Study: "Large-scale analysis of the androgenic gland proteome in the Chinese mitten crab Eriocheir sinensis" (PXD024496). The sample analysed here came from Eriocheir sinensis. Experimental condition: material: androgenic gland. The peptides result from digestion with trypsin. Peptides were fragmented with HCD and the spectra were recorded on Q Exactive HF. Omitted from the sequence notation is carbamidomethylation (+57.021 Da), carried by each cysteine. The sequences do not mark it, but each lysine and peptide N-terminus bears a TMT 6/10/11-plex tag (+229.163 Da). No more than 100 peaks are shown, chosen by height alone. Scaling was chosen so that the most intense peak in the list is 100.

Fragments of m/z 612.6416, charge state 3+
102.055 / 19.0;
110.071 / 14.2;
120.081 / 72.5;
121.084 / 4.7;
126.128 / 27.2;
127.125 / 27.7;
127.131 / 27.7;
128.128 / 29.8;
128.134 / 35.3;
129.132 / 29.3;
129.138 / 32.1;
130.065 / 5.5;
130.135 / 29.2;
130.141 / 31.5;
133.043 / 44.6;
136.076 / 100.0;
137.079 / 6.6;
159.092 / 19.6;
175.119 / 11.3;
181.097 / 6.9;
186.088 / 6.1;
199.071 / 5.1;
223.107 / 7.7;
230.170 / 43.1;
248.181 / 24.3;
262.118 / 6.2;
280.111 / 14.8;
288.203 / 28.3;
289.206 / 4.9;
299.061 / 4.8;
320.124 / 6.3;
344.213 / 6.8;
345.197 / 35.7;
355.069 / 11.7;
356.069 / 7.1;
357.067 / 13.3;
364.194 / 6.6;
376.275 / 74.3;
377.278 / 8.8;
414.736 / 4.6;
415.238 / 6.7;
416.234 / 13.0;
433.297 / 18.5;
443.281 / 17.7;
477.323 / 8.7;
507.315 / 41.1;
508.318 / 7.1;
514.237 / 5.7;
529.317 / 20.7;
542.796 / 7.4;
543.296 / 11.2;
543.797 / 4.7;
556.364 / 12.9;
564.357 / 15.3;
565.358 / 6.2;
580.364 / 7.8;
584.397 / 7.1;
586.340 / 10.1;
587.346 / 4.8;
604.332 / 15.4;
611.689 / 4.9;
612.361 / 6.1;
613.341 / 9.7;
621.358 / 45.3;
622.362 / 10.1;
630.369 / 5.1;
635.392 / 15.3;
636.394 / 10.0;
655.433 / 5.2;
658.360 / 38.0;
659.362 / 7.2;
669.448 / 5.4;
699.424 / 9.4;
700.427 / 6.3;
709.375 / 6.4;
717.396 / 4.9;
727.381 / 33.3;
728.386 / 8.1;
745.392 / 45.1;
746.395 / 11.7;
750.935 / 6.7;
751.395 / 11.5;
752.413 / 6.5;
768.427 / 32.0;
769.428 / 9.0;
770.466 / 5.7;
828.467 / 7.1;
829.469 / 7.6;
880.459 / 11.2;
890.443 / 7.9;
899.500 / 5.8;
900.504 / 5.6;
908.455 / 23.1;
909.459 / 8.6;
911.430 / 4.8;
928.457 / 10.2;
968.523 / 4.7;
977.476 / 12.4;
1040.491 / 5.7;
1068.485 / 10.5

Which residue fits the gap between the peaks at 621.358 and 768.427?
It works out to 147.069, which fits phenylalanine (F) (residue mass 147.068).

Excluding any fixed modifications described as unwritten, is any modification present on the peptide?
Yes, it bears deamidation on N1.

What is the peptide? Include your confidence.
- N(deam)ALESYCFNMK [0.99]

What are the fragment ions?
136.076: Y immonium
376.275: y1
120.081: F immonium
621.358: y3
745.392: b5
133.043: C(cam) immonium
230.170: intact tag
507.315: y2
658.360: b4
345.197: b1
128.134: tag reporter
727.381: b5-H2O
129.138: tag reporter
768.427: y4
130.141: tag reporter
128.128: tag reporter
129.132: tag reporter
130.135: tag reporter
127.125: tag reporter
127.131: tag reporter
126.128: tag reporter
908.455: b6
529.317: b3
102.055: E immonium
604.332: y3-NH3
416.234: b2
746.395: b5 M+1
751.395: y4-NH3
880.459: a6
1068.485: b7
928.457: y5
622.362: y3 M+1
769.428: y4 M+1
377.278: y1 M+1
909.459: b6 M+1
728.386: b5-H2O M+1
890.443: b6-H2O
659.362: b4 M+1
508.318: y2 M+1
137.079: Y immonium M+1
262.118: internal-FN
1040.491: a7
630.369: a4
717.396: a5
911.430: y5-NH3
121.084: F immonium M+1

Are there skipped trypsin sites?
No missed sites.